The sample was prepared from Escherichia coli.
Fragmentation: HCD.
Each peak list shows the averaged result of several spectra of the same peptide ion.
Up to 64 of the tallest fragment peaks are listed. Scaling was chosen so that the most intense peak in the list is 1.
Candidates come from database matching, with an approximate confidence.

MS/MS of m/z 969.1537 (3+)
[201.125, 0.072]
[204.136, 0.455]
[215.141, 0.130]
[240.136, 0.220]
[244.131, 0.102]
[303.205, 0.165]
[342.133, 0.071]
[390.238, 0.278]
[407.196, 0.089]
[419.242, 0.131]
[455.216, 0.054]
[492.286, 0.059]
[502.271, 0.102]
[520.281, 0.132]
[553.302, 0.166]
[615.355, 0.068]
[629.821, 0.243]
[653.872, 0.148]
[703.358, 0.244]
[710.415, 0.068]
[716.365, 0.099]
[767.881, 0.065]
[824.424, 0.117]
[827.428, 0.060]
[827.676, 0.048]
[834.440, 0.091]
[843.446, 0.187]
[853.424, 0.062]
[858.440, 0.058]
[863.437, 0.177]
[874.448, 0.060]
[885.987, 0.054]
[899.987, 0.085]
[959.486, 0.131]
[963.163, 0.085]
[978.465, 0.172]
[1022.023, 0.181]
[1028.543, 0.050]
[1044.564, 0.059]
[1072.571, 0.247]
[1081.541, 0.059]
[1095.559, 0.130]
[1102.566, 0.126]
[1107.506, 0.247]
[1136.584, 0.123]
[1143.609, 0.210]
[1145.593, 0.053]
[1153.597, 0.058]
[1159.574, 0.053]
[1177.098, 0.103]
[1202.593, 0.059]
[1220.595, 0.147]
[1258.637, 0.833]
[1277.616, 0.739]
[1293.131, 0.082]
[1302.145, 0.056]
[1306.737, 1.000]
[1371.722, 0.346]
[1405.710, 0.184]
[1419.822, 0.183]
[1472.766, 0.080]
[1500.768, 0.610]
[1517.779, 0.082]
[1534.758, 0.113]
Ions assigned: 204.136 (y_2); 303.205 (y_3); 390.238 (y_4); 553.302 (y_5); 716.365 (y_6); 863.437 (y_7); 978.465 (y_8); 1107.506 (y_9); 1220.595 (y_10); 1277.616 (y_11); 1405.710 (y_12); 703.358 (y_12++); 1534.758 (y_13); 767.881 (y_13++); 824.424 (y_14++); 858.440 (b_8); 959.486 (b_9); 1072.571 (b_10); 1143.609 (b_11); 1258.637 (b_12); 629.821 (b_12++); 1371.722 (b_13); 1500.768 (b_14); 843.446 (b_16++); 899.987 (b_17++); 1022.023 (b_19++); 1095.559 (b_20++); 1177.098 (b_21++); 1302.145 (b_23++); 1202.593 (y_10-H2O); 834.440 (b_16-H2O++); 1293.131 (b_23-H2O++); 1044.564 (a_10); 1472.766 (a_14); 963.163 (precursor-H2O+++); 201.125 (int(SL)); 215.141 (int(TI)); 244.131 (int(SVG)); 407.196 (int(YSVG))
Match: VGESLDRTTIADIEKGLEDFYYSVGK
Chance of being right: 99%
Could also be: -
Mods: none
Formula: C129H201N31O45
Theoretical neutral mass: 2904.4393 Da
Share of listed intensity explained: 71%
Cleavages seen: 17 of 25
Taxon: Escherichia coli
Order taken from the database: V1-T8, G25-K26